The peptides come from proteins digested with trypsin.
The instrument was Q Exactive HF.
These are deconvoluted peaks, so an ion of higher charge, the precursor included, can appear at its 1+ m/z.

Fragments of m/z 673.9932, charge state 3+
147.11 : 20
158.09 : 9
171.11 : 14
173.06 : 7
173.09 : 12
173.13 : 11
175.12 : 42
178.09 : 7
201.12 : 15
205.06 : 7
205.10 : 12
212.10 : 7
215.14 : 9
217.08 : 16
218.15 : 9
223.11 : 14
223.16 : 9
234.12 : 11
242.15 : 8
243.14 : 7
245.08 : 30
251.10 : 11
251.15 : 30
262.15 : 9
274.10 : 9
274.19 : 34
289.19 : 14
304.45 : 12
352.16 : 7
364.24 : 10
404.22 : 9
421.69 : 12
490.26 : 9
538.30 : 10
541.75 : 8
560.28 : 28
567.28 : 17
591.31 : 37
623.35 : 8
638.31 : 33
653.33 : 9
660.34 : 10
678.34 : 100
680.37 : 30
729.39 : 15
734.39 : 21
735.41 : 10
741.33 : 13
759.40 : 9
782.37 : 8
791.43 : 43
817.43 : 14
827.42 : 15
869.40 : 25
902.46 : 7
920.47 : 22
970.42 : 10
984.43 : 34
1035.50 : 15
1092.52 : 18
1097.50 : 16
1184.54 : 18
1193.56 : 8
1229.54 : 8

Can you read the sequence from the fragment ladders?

Precursor (3+) at m/z 673.9932: neutral mass 2018.958 Da.

We read the y series from the C-terminus, starting from water plus a proton (19.018):
y1 175.12: +156.10 = R
y2 274.19: +99.07 = V
y4 490.26: +216.07 = a gap, perhaps D + T, or E + S
y5 591.31: +101.05 = T
y6 678.34: +87.03 = S
y7 791.43: +113.09 = L/I
y8 920.47: +129.04 = E
y9 1035.50: +115.03 = D
y10 1092.52: +57.02 = G
y11 1193.56: +101.04 = T
MH+ - last y ion: 826.41 = a gap, not read here

The b-ion series, read from the N-terminus, with a start of 1.007 (one proton):
b2 251.15: +250.14 = a gap, perhaps H + L/I
b3 364.24: +113.09 = L/I
b(n) 623.35: +259.11 = a gap, perhaps C + R, or M + Q
b(n) 680.37: +57.02 = G
b(n) 827.42: +147.05 = M(+15.99)
b(n) 1229.54: +402.12 = a gap, not read here

Putting the steps together: [250.14]L[259.11]GM[+15.9949]TGDELST[216.07]VR. This is not a full sequence. Any L could be I.

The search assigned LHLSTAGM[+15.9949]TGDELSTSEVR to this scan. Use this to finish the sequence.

250.14 = LH (calculated 250.143)
259.11 = STA (calculated 259.117)
216.07 = SE (calculated 216.075)
The whole peptide comes to 2018.958 Da, against 2018.958 measured.

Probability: 0.99
Identified fragments: 158.09 = y1-NH3 | 173.06 = internal GD | 173.09 = internal TA | 173.13 = internal LS-CO | 175.12 = y1 | 201.12 = internal LS | 205.06 = internal GM[+15.9949] | 215.14 = internal EL-CO | 217.08 = internal SE | 223.16 = a2 | 243.14 = internal EL | 245.08 = internal DE | 251.15 = b2 | 274.10 = internal TGD | 274.19 = y2 | 364.24 = b3 | 490.26 = y4 | 541.75 = b11-H2O^2 | 591.31 = y5 | 623.35 = b6 | 660.34 = y6-H2O | 678.34 = y6 | 680.37 = b7 | 791.43 = y7 | 827.42 = b8 | 902.46 = y8-H2O | 920.47 = y8 | 1035.50 = y9 | 1092.52 = y10 | 1193.56 = y11 | 1229.54 = b12